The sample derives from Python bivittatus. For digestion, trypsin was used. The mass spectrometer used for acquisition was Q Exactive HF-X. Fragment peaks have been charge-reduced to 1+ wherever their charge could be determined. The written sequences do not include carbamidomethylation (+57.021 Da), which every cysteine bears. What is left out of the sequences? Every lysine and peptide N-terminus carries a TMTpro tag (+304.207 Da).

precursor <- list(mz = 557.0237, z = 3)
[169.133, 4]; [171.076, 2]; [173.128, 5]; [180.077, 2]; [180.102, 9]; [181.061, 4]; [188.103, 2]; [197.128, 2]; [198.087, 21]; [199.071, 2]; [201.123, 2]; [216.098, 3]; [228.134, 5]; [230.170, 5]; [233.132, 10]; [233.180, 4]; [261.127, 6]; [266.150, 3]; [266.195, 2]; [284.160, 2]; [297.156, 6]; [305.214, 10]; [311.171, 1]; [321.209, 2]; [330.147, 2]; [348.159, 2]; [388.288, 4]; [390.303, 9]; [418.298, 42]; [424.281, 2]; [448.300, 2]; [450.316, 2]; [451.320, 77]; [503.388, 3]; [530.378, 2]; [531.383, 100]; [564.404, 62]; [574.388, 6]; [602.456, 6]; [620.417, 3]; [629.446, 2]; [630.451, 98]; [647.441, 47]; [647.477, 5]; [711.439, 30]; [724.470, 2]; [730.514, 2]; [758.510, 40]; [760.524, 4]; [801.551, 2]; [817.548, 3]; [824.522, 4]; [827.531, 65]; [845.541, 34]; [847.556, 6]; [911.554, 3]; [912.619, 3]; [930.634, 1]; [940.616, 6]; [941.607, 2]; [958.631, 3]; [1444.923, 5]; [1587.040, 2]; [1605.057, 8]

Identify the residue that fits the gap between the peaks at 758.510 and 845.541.
Peak-to-peak difference 87.031; matches serine (S), residue mass 87.032.

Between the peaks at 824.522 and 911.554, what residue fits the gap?
The residue matching the gap of 87.032 is serine (S), residue mass 87.032.

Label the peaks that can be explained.
y1+ +K at 451.32 | y2+ +L at 564.40 | y3+ +M[+15.9949] at 711.44 | y4+ +L at 824.52 | y5+ +S at 911.55 | b1+ +I at 418.30 | b2+ +L at 531.38 | b3+ +V at 630.45 | b4+ +Q at 758.51 | b5+ +S at 845.54 | b6+ +L at 958.63 | y3-CH4SO+ at 647.44 | y4-CH4SO+ at 760.52 | y5-CH4SO+ at 847.56 | b5-H2O+ at 827.53 | b6-H2O+ at 940.62 | b6-NH3+ at 941.61 | a1+ at 390.30 | a2+ at 503.39 | a3+ at 602.46 | a4+ at 730.51 | a5+ at 817.55 | a6+ at 930.63 | int. SL-CO at 173.13 | int. QS-CO at 188.10 | int. QS-H2O at 198.09 | int. SL at 201.12 | int. QS at 216.10 | int. VQ at 228.13 | int. LM[+15.9949]-CO at 233.13 | int. LM[+15.9949] at 261.13 | int. SLM[+15.9949]-H2O at 330.15 | int. SLM[+15.9949] at 348.16 | cleaved tag at 305.21

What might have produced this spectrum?
* ILVQSLM[+15.9949]LK (99%)

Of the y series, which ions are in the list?
y1, y2, y3, y4 and y5.

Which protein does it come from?
Copine-3 (LOC103058767, A0A9F2Q4K8), residues 985 to 993.